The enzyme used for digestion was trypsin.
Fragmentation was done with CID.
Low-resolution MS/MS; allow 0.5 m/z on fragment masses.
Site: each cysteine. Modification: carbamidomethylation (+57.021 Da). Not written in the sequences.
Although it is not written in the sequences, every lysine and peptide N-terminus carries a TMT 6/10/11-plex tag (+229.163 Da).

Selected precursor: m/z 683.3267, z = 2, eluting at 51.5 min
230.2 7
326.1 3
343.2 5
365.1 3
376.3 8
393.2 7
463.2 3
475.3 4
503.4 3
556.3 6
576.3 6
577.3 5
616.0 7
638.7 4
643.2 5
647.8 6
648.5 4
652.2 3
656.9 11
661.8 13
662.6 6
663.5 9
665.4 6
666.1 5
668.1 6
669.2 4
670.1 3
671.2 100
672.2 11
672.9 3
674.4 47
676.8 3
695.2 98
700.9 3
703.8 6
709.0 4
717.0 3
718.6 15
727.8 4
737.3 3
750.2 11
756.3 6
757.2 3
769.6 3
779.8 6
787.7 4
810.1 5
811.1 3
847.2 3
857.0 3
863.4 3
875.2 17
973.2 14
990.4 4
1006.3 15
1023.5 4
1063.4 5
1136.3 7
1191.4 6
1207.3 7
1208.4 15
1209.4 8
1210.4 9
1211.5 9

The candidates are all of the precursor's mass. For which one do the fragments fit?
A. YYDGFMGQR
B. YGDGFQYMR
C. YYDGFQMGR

A, that is, YYDGFMGQR. Match counts for b and y ions: 11 for A, 4 for B and 9 for C.

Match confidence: 99%
Interpreted peaks: 671.2 is b3; 695.2 is y6; 674.4 is precursor-H2O²⁺; 875.2 is b5; 1006.3 is b6; 973.2 is y8; 672.2 is b3 iso1; 393.2 is b1; 556.3 is b2; 1191.4 is b8; 810.1 is y7; 643.2 is a3; 1063.4 is b7; 811.1 is y7 iso1; 365.1 is a1